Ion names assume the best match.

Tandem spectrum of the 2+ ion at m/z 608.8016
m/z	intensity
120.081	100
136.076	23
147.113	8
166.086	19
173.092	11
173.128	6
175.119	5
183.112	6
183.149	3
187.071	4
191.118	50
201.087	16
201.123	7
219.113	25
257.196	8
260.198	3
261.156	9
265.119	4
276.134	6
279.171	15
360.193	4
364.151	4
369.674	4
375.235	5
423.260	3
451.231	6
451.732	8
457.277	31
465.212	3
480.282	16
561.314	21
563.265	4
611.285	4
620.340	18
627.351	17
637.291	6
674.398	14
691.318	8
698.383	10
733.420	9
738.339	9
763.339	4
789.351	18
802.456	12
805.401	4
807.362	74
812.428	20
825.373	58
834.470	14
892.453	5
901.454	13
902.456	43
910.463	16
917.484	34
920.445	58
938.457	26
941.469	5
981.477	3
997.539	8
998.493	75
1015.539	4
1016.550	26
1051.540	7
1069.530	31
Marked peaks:
120.08 imm F
998.49 y9
191.12 a2
1069.53 y10
219.11 b2
136.08 imm Y
812.43 y7
627.35 y5
480.28 y4
698.38 y6
147.11 y1
276.13 b3
941.47 y8
260.20 y2
981.48 y9-NH3
423.26 y3
Rank 1: FAGENAFGYLK
Certainty: 99%
Runners-up: none found
Calculated monoisotopic mass: 1215.5924 Da | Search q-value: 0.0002 | Cleavage: one end was not made by the enzyme | Order not shown by the fragments: none

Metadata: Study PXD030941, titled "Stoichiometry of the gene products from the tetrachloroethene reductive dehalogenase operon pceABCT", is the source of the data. Protease for the digest: trypsin. Acquired on Orbitrap Exploris 480.